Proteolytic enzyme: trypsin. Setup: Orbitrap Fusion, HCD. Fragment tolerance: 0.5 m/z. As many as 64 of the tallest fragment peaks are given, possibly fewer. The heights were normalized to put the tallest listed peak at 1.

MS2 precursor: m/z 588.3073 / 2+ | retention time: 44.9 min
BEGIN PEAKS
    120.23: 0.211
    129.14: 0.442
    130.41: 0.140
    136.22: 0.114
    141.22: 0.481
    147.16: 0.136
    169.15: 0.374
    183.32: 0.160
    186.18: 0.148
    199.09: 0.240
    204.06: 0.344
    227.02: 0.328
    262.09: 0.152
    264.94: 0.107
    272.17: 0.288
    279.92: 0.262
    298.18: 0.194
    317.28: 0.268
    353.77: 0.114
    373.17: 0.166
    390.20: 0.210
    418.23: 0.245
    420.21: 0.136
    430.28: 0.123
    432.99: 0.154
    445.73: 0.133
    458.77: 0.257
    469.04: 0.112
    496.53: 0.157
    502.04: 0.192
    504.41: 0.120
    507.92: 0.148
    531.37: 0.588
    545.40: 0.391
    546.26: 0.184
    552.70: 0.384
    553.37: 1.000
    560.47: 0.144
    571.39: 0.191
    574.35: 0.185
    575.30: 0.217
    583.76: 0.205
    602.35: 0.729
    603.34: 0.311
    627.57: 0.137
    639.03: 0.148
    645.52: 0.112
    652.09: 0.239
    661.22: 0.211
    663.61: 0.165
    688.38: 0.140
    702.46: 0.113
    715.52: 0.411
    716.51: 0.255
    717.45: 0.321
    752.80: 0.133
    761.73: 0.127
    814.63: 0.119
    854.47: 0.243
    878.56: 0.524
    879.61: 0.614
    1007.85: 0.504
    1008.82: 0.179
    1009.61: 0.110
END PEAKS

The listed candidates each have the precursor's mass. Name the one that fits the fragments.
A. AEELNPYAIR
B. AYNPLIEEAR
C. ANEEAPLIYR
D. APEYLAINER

Candidate D. Count of matched b and y ions: 1 for A, 3 for B, 3 for C and 12 for D.

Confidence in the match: near certain
Ions assigned:
- 602.35: y(5)
- 531.37: y(4)
- 878.56: y(7)
- 141.22: a(2)
- 715.52: y(6)
- 169.15: b(2)
- 603.34: y(5)+i
- 418.23: y(3)
- 854.47: b(8)-H2O
- 298.18: b(3)
- 574.35: b(5)
- 504.41: y(8)²⁺
- 136.22: immonium Y
- 645.52: b(6)